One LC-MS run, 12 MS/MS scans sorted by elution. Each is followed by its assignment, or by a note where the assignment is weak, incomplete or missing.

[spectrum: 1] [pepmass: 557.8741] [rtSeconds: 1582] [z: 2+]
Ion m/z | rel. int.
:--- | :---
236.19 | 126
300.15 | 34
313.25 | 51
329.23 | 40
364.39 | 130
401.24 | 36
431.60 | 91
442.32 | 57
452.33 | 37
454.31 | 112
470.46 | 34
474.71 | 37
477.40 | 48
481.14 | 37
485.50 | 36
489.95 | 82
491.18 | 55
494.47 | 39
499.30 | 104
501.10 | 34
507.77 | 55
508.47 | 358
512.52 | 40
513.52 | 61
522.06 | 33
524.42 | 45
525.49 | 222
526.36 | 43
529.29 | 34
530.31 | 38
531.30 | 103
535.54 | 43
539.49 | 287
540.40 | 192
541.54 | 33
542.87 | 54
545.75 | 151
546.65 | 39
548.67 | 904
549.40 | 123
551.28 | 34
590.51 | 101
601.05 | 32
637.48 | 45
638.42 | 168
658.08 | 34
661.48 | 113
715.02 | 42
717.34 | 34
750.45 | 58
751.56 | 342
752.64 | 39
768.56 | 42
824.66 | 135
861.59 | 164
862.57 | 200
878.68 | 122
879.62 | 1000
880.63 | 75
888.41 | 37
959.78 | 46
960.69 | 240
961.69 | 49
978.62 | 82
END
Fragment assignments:
b2 236.19
b3 364.39
y3 454.31
b4 477.40
y8^2 508.47
y4 525.49
y4 13C 526.36
parent-H2O^2 548.67
b5 590.51
y5 638.42
b6 661.48
y6 751.56
y6 13C 752.64
b7 824.66
y7-H2O 861.59
y7-NH3 862.57
y7 879.62
y7 13C 880.63
b8 960.69
b8 13C 961.69
Likeliest peptide: VK[Label:13C(6)15N(2)]QLLAYK[Label:13C(6)15N(2)]K[Label:13C(6)15N(2)], probability 0.99
Formula: C34[13C]18H91N7[15N]6O12
Order not shown by the fragments: none

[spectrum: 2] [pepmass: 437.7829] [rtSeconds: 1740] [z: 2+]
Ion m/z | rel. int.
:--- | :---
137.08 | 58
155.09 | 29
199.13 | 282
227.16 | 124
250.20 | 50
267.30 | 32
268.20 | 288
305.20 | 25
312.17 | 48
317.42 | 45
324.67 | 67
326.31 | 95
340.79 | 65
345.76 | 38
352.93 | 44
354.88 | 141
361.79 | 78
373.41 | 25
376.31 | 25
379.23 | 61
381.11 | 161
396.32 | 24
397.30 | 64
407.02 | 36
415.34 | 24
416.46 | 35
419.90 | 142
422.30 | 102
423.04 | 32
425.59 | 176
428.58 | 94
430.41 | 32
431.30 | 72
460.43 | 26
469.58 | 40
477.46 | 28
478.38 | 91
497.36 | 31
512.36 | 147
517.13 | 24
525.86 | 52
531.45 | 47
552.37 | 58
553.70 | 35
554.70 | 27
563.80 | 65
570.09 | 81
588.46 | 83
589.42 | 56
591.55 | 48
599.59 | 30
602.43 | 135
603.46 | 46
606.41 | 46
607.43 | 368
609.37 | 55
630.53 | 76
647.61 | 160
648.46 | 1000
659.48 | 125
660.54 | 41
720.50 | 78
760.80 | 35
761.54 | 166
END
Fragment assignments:
y1 155.09
a2 199.13
b2 227.16
y2 268.20
y3 397.30
b4-H2O 460.43
b4 478.38
y4 512.36
b5 607.43
y5-H2O 630.53
y5 648.46
b6 720.50
y6 761.54
Likeliest peptide: IIK[Label:13C(6)15N(2)]DELK[Label:13C(6)15N(2)], probability 0.99
Formula: C27[13C]12H71N5[15N]4O12
Order not shown by the fragments: none

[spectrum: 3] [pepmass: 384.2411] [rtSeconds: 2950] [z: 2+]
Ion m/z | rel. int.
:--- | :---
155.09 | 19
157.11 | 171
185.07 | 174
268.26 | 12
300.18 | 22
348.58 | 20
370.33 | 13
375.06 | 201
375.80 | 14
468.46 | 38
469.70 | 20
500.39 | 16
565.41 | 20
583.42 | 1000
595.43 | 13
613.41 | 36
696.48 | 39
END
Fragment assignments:
a2 157.11
b2 185.07
y2 268.26
b3 300.18
parent-H2O^2 375.06
y4 468.46
b5 500.39
y5-H2O 565.41
y5 583.42
b6-H2O 595.43
b6 613.41
y6 696.48
Likeliest peptide: ALDTVIK[Label:13C(6)15N(2)], probability 0.99
Formula: C28[13C]6H62N6[15N]2O11
Order not shown by the fragments: T4-V5

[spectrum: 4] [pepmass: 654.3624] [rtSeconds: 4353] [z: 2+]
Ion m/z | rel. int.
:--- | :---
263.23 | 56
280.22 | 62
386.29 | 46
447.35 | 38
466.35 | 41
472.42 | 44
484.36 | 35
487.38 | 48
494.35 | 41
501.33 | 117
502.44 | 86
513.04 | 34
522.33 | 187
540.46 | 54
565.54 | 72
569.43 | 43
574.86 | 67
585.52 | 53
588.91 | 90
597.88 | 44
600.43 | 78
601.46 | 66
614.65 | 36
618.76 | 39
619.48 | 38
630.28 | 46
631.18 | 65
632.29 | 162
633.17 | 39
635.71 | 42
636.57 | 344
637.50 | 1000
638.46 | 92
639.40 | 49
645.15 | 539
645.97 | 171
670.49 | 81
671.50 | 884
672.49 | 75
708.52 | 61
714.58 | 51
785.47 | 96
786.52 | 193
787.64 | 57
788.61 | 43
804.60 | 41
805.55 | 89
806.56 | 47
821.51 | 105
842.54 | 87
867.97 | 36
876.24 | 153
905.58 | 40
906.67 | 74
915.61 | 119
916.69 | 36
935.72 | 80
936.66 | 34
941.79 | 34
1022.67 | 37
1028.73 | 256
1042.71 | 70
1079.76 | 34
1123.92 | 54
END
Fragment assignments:
b2-NH3 263.23
b2 280.22
y4 487.38
a4 494.35
b4 522.33
y10-H2O^2 588.91
y5 600.43
b5-H2O 619.48
b5 637.50
b5 13C 638.46
parent-H2O^2 645.15
y6 671.50
y6 13C 672.49
b6 708.52
y7 786.52
y7 13C 787.64
b7-NH3 804.60
b7 821.51
y8 915.61
y8 13C 916.69
b8 935.72
b8 13C 936.66
b9 1022.67
y9 1028.73
Likeliest peptide: LR[Label:13C(6)15N(4)]IEDALNSTR[Label:13C(6)15N(4)], probability 0.99
Formula: C41[13C]12H94N10[15N]8O19
Order not shown by the fragments: L1-R2, T10-R11

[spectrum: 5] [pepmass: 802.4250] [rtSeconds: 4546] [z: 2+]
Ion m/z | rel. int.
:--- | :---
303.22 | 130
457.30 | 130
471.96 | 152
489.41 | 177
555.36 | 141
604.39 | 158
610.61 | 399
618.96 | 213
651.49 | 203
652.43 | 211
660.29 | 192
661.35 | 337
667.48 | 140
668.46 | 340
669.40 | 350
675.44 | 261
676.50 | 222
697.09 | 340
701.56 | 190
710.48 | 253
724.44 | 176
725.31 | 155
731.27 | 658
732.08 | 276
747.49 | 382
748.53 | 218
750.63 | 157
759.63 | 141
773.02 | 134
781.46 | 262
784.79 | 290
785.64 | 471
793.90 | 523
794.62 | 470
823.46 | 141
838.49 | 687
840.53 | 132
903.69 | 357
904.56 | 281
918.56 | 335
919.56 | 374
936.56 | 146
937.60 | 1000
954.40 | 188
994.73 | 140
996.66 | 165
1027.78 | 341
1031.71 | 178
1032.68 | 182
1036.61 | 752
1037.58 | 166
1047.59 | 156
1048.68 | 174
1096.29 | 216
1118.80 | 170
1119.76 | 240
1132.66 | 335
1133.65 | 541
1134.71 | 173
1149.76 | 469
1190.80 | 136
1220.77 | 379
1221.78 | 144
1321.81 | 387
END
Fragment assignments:
y4 555.36
y5 668.46
y6 781.46
b8 823.46
y7 918.56
b9 936.56
y8 1047.59
y9 1118.80
Likeliest peptide: ANTQAAEHILQEIR[Label:13C(6)15N(4)], probability 0.99
Formula: C61[13C]6H112N18[15N]4O23
Order not shown by the fragments: A1-A5, Q11-R14

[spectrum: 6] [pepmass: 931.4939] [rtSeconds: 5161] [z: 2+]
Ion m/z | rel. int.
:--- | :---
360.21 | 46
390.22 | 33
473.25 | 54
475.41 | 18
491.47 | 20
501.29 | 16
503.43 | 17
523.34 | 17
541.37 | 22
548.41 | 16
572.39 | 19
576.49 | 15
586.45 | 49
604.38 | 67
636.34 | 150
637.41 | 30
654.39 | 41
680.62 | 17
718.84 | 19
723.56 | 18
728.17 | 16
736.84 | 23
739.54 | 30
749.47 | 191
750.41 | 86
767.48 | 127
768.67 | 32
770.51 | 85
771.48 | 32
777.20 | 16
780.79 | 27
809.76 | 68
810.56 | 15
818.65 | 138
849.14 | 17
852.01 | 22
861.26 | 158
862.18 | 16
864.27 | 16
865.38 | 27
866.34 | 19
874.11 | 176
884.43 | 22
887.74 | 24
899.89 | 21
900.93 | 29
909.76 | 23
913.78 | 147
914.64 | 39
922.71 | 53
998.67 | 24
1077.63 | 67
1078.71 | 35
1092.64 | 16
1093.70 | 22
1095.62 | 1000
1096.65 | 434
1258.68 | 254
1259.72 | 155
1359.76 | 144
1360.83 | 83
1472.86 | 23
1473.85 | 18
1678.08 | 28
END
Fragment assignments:
b3 390.22
b4 503.43
y6 572.39
b5-H2O 586.45
b5 604.38
y14^2 736.84
a6 739.54
b6-H2O 749.47
b6-H2O 13C 750.41
b6 767.48
b6 13C 768.67
y8 770.51
y8 13C 771.48
y15^2 818.65
y9 884.43
parent-H2O^2 922.71
y10 998.67
y11-H2O 1077.63
y11-H2O 13C 1078.71
b9 1092.64
y11 1095.62
y11 13C 1096.65
y12 1258.68
y12 13C 1259.72
y13 1359.76
y13 13C 1360.83
y14 1472.86
y14 13C 1473.85
Likeliest peptide: LIYLTYPNNPTGSTATK[Label:13C(6)15N(2)], probability 0.99
Formula: C78[13C]6H132N18[15N]2O27
Order not shown by the fragments: P10-T11, G12-K17

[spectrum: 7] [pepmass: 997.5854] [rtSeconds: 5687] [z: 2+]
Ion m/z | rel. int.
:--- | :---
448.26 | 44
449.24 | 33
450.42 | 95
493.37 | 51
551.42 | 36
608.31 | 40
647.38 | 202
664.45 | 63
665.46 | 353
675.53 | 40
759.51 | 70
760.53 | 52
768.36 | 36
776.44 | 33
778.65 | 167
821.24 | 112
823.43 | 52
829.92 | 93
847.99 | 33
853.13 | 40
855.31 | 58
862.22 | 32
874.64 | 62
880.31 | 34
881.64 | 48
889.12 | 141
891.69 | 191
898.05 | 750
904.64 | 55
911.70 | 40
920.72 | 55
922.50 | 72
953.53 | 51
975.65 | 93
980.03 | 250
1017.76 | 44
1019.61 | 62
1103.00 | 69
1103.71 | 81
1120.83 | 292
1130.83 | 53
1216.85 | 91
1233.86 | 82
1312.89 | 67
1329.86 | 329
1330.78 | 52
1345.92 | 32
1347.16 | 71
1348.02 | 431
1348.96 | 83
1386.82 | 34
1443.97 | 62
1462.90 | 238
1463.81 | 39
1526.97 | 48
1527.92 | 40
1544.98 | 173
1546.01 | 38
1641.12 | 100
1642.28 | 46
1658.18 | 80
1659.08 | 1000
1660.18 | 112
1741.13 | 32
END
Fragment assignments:
y4 450.42
y5 551.42
b6 647.38
y7 665.46
y8 778.65
y16-H2O^2 821.24
y16^2 829.92
y17-H2O^2 889.12
y9 891.69
y17^2 898.05
b9 975.65
y10 1019.61
b10 1103.71
y11 1120.83
b11 or y12-NH3 1216.85
y12 1233.86
b12-NH3 1312.89
b12 1329.86
b12 13C 1330.78
y13 1348.02
y13 13C 1348.96
b13 1386.82
b14 1443.97
y14 1462.90
y14 13C 1463.81
b15-H2O 1526.97
b15 1544.98
b15 13C 1546.01
y16-H2O 1641.12
y16-H2O 13C 1642.28
y16 1659.08
y16 13C 1660.18
b17 1741.13
Likeliest peptide: AQK[Label:13C(6)15N(2)]PVDNITQIIGGTPVVK[Label:13C(6)15N(2)], probability 0.99
Formula: C76[13C]12H152N20[15N]4O27
Order not shown by the fragments: A1-Q2, P4-V5, P16-V17, V18-K19

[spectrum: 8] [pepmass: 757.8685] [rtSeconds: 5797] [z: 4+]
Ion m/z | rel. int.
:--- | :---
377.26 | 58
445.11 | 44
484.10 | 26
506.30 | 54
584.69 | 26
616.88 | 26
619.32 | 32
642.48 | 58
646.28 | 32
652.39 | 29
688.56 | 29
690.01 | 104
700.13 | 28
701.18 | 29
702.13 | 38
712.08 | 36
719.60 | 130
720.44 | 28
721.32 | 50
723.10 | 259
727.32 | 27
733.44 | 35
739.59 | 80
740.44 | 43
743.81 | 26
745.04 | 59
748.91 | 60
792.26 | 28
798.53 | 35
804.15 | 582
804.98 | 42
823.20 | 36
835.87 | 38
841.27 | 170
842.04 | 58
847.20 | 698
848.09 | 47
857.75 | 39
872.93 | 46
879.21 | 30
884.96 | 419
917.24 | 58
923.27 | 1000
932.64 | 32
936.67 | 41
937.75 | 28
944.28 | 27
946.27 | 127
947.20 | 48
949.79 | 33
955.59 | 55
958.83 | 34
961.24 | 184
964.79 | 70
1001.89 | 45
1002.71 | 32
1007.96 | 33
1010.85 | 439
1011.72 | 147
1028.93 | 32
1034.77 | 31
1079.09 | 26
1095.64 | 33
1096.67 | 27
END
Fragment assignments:
b3 377.26
y4 506.30
y17^3 690.01
y18^3 723.10
y20^3 or b20^3 804.15
y21-H2O^3 or y14-NH3^2 841.27
y21^3 847.20
y22^3 884.96
y23^3 923.27
y24^3 or b8 961.24
Likeliest peptide: FNDLENEVNQQYK[Label:13C(6)15N(2)]DDK[Label:13C(6)15N(2)]GELNLAYSR[Label:13C(6)15N(4)], probability 0.99
Formula: C111[13C]18H196N28[15N]8O47
Order not shown by the fragments: F1-N2, E5-E7, N9-L21, A22-R25

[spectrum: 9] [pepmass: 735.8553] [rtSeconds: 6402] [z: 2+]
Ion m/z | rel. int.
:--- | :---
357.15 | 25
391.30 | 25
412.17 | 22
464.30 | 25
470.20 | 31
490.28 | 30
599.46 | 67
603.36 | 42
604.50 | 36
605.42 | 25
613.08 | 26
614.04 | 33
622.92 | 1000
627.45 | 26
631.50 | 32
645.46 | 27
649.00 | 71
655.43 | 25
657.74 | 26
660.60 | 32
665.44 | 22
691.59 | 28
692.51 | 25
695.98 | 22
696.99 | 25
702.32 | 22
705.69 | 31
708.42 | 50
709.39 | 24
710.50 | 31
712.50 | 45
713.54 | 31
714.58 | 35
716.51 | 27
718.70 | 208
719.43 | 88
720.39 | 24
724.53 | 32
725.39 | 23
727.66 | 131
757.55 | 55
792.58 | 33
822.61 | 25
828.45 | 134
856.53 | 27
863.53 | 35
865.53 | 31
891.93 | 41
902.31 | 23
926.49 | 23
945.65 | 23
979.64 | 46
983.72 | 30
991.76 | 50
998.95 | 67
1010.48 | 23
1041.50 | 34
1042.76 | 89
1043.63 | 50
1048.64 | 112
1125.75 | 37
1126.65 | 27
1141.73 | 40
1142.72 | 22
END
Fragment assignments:
b4-H2O 412.17
y4 470.20
y5 599.46
y6 712.50
y8 926.49
y9 1041.50
Likeliest peptide: DNTVDDVIELSDK[Label:13C(6)15N(2)], probability 0.70 / anything else, probability 0.30

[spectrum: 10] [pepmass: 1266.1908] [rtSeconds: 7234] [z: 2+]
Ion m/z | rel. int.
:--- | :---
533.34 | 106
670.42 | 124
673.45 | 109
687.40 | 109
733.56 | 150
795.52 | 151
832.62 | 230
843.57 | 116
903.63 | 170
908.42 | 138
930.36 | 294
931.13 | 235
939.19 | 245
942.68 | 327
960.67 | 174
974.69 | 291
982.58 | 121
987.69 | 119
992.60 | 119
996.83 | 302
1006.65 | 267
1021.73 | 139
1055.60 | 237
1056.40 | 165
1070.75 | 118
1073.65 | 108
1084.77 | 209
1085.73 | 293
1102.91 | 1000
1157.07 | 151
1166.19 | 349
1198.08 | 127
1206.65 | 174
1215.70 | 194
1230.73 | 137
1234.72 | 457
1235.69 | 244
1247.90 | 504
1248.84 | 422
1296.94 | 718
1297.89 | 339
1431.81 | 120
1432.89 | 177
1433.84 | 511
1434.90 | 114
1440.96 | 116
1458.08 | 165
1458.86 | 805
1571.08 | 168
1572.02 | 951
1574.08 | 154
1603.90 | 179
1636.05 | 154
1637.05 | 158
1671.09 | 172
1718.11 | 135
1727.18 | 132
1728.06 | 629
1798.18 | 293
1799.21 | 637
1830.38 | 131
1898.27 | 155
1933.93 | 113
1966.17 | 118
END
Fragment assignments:
b7 733.56
y6 832.62
b9-H2O 843.57
y7 903.63
b10-H2O 942.68
b10 960.67
y8 974.69
y18^2 1006.65
b11 1073.65
y20^2 or y9-H2O 1084.77
y9-NH3 1085.73
y9 1102.91
y21^2 1166.19
y10 or y22^2 1215.70
y12 1458.86
y13 1572.02
y14 1671.09
y15 1728.06
y16 1799.21
y17 1898.27
b19 1966.17
Likeliest peptide: TVYGVNVAGVLWGIQAAHEQFK[Label:13C(6)15N(2)]K[Label:13C(6)15N(2)], probability 0.99
Formula: C105[13C]12H179N27[15N]4O31
Order not shown by the fragments: T1-V2, Y3-V5, W12-I14, H18-E19, Q20-K23

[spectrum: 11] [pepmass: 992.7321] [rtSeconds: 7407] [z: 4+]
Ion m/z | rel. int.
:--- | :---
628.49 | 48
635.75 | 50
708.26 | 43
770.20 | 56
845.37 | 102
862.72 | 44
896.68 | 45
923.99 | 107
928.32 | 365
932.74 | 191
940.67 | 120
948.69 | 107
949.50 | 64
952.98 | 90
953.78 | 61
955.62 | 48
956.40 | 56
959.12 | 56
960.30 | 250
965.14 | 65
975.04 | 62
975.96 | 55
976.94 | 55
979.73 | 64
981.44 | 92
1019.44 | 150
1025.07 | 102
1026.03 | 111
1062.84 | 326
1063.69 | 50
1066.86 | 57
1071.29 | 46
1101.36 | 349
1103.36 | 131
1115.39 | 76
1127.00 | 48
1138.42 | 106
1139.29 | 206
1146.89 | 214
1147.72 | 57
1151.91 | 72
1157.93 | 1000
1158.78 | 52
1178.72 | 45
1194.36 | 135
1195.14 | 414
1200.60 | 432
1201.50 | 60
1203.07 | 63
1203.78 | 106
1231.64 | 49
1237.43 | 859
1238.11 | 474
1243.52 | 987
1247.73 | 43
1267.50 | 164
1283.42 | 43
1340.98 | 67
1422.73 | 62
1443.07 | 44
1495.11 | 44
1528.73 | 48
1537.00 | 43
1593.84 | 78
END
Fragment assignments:
y5 628.49
y21^3 845.37
b8 896.68
y23^3 948.69
y15^2 952.98
b17^2 975.04
y25^3 1025.07
y26^3 1062.84
y18^2 1103.36
y9 1138.42
y19^2 or b29-H2O^3 1146.89
y29^3 1157.93
y30^3 1200.60
y10 1267.50
y12-H2O 1528.73
Likeliest peptide: IQQQGLDLQTYFQISGQDETQLR[Label:13C(6)15N(4)]EQMK[Label:13C(6)15N(2)]DDAEQR[Label:13C(6)15N(4)], probability 0.85 / anything else, probability 0.15
Formula: C147[13C]18H263N39[15N]10O61S
Order not shown by the fragments: I1-Q3, G5-D7, Q9-T10, Y11-F12, Q13-S15, G16-Q17, E19-R23, Q25-D28, D29-R33

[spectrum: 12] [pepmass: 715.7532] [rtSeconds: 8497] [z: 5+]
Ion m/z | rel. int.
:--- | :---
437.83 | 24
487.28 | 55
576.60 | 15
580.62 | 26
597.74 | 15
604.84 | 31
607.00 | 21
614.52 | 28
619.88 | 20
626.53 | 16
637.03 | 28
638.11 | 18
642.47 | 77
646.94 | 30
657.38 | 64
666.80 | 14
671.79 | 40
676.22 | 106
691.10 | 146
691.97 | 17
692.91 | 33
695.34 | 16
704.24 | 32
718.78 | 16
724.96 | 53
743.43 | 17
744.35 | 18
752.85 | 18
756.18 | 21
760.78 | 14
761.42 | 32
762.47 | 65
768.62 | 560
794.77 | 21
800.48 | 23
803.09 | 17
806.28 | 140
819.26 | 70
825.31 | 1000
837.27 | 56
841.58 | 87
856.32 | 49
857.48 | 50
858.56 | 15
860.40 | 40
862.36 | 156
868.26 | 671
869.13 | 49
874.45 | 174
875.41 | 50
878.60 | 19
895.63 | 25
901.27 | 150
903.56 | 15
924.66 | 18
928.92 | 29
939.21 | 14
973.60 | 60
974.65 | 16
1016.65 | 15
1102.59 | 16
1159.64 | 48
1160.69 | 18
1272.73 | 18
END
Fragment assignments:
y10^2 607.00
a6 676.22
y18^3 691.10
y12^2 692.91
b6 704.24
b7 761.42
y20^3 768.62
y21^3 806.28
y22^3 or y14^2 825.31
b8-NH3 857.48
b8-NH3 13C 858.56
y23-H2O^3 862.36
y23^3 868.26
b8 874.45
b8 13C 875.41
y24^3 901.27
b9 973.60
b9 13C 974.65
b11 1159.64
b11 13C 1160.69
Likeliest peptide: VLNDDFGLVEGLMTTIHAYTGDQNTQDAPHR[Label:13C(6)15N(4)]K[Label:13C(6)15N(2)], probability 0.99
Formula: C141[13C]12H238N38[15N]6O52S
Order not shown by the fragments: V1-F6, E10-G11, M13-T14, T15-T20, G21-D22, Q23-K32

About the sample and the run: The sample is from Staphylococcus aureus subsp. aureus str. Newman. Digestion was done with trypsin. Note that fragmentation was by CID. The fragment scans are low resolution (about ±0.5 m/z).